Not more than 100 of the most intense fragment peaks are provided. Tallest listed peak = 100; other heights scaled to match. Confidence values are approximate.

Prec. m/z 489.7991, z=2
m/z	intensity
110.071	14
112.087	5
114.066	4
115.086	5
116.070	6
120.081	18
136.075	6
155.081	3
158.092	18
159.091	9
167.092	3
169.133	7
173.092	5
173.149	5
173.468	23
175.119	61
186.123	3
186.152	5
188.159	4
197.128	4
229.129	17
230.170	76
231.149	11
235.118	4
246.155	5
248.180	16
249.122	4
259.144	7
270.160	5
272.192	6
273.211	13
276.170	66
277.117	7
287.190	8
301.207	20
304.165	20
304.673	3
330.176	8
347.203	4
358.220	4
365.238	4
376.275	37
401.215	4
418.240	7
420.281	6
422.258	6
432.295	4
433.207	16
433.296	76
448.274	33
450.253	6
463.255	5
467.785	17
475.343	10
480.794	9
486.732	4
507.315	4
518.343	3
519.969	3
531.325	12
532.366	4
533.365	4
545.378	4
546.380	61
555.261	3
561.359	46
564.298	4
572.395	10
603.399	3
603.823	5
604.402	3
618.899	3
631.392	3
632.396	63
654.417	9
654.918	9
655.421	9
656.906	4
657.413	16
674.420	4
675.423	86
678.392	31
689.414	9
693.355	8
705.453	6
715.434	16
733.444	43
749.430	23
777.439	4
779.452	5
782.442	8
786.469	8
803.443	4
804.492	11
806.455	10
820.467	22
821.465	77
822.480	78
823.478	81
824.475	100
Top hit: [TMT6plex]-AFLATAR (99%)
Modifications: a TMT 6/10/11-plex tag on the N-terminus | Formula: C42[13C]4H76N11[15N]O11 | Calculated mass: 977.5861 Da | Explained intensity: 32% | Cleavages seen: 6 of 6 | Taxon: Chaetomium thermophilum
What each peak is: R-NH3 immonium (112.087) | F immonium (120.081) | y1-NH3 (158.092) | y1 (175.119) | y2-NH3 (229.129) | intact tag (230.170) | y2 (246.155) | a1 (273.211) | b1 (301.207) | y3-NH3 (330.176) | y3 (347.203) | y4-NH3 (401.215) | y4 (418.240) | a2 (420.281) | b2 (448.274) | parent-H2O(2+) (480.794) | y5 (531.325) | a3 (533.365) | b3 (561.359) | a4 (604.402) | b4 (632.396) | y6 (678.392) | a5 (705.453) | b5-H2O (715.434) | b5 (733.444) | b6-H2O (786.469)

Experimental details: The sample was taken from Thermochaetoides thermophila. Sample details: strain: CGMCC 3.17990; material: mycelium; medium: CCM medium; time: 3 days growth; temperature: 30, 50 and 55 °C mixed in one TMT set; fraction: 18. Protein cleavage by trypsin. Setup: Q Exactive Plus, HCD.